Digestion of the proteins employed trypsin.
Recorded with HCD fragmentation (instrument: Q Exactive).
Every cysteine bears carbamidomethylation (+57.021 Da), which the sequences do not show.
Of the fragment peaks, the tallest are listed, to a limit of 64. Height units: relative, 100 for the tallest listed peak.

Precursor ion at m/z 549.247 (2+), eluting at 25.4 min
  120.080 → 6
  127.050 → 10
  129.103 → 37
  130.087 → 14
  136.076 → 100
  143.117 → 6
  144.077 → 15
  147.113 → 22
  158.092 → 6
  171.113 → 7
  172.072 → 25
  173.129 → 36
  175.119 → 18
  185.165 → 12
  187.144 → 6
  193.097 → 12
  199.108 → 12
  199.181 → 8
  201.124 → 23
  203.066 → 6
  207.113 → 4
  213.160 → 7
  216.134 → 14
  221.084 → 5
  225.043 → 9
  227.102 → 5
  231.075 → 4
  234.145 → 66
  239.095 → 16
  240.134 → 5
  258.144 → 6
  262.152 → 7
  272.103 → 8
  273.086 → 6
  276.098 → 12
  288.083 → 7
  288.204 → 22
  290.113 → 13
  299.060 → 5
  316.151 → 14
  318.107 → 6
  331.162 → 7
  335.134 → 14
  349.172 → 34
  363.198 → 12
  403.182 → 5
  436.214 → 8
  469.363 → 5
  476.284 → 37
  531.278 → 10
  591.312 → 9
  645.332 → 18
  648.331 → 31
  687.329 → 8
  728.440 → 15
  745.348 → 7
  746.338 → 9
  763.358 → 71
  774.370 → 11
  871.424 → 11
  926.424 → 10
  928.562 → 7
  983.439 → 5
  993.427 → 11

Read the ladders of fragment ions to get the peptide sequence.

Precursor: m/z 549.247; charge: 2+; neutral mass: 1096.479 Da.

We read the y series from the C-terminus, starting from water plus a proton (19.018):
y1 175.119: +156.101 = R
y2 262.152: +87.033 = S
y3 363.198: +101.046 = T
y4 476.284: +113.086 = L/I
y5 591.312: +115.028 = D
y6 648.331: +57.019 = G
y7 763.358: +115.027 = perhaps D
y8 926.424: +163.066 = Y
y9 983.439: +57.015 = G
From the last y ion to the intact peptide (MH+): 114.05 = N

Series: b; read from: N-terminus; start: a proton (1.007):
b2 172.072: +171.065 = possibly G + N (order not shown)
b3 335.134: +163.062 = Y

So far the sequence reads NGY<gap 115.027>GDLTSR, with masses in place of the unread parts. Mass does not tell L from I, so L stands for either.

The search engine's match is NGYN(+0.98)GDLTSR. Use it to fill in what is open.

The gap of 115.027 is N(+0.98), calculated 115.027.
The peptide's calculated mass is 1096.479 Da.

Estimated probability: 99%
Fragment matches:
- Imm-Y, 136.076
- y7, 763.358
- y4, 476.284
- y6, 648.331
- b2, 172.072
- y1, 175.119
- a2, 144.077
- b3, 335.134
- y6-NH3^2+, 316.151
- y3, 363.198
- y8, 926.424
- y5, 591.312
- y7-NH3, 746.338
- internal N(+0.98)GD, 288.083
- y2, 262.152
- y7-H2O, 745.348
- y1-NH3, 158.092
- b3-NH3, 318.107
- y9, 983.439